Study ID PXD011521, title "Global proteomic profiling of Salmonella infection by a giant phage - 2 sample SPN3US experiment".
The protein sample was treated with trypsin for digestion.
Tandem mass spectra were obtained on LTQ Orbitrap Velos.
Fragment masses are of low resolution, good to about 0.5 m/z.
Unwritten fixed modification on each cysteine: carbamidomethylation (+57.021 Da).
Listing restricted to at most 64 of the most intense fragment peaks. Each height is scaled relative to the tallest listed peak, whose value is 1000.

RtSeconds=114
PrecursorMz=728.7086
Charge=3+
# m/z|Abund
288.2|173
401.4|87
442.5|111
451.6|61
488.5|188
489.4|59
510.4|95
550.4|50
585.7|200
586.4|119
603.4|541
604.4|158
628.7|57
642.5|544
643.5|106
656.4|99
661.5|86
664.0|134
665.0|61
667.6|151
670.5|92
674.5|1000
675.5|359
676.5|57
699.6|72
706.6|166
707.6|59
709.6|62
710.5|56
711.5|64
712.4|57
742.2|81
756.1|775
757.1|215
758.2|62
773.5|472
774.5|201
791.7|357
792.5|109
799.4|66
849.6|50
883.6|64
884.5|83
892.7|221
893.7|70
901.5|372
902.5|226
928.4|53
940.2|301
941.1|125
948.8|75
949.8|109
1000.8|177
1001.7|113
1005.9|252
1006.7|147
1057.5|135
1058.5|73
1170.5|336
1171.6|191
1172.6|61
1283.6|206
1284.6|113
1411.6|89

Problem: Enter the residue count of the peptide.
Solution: It has 19 residues.

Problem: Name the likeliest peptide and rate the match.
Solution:
  IAPDLCEEELIQVADSLLR	secure

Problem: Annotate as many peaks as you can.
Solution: 288.2 y2, 401.4 y3, 451.6 y8++, 488.5 y4, 489.4 y4 isotope, 510.4 b5, 585.7 b10++, 603.4 y5, 604.4 y5 isotope, 642.5 b11++, 656.4 y6-H2O, 670.5 b6, 674.5 y6, 675.5 y6 isotope, 706.6 b12++, 756.1 b13++, 773.5 y7, 774.5 y7 isotope, 791.7 b14++, 799.4 b7, 884.5 y8-NH3, 892.7 b16++, 901.5 y8, 902.5 y8 isotope, 928.4 b8, 940.2 b17-H2O++, 1000.8 y17++, 1005.9 b18++, 1057.5 b9, 1058.5 b9 isotope, 1170.5 b10, 1171.6 b10 isotope, 1283.6 b11, 1284.6 b11 isotope, 1411.6 b12